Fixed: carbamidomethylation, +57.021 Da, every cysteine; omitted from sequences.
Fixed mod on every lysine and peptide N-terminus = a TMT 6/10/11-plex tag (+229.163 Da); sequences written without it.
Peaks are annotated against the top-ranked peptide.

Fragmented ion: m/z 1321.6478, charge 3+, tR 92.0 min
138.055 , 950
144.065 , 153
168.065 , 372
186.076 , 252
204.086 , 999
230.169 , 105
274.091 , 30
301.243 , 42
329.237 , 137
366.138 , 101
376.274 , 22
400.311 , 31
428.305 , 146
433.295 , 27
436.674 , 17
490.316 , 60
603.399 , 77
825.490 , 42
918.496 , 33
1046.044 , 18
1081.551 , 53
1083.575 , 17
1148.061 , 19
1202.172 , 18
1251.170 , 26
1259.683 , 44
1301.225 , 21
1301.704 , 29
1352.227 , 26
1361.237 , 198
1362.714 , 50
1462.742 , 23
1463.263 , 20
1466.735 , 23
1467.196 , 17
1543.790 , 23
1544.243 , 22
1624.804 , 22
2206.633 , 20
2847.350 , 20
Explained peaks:
376.274,y1 +K
433.295,y2 +G
490.316,y3 +G
603.399,y4 +L
918.496,y7 +AED
1046.044,y19(2+)
329.237,b1 +V
428.305,b2 +V
301.243,a1
400.311,a2
138.055,oxonium HexNAc fragment
144.065,oxonium HexNAc fragment
168.065,oxonium HexNAc-2H2O
186.076,oxonium HexNAc-H2O
204.086,oxonium HexNAc
366.138,oxonium HexHexNAc
1259.683,Y0(2+)
1361.237,Y1(2+)
1543.790,Y3(2+)
230.169,intact tag
Proposed sequence: VVPGSGVLNGTQVYAEDLGGK with an N-glycan of about 1445 Da, composition not settled, probability 90%
Measured neutral mass: 3961.922 Da

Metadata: Species: Equus caballus. The sample: material: saliva; mixed conditions: acute abdominal disease and healthy horses with pooled internal standard. The digest was prepared with trypsin. The instrument was Q Exactive Plus.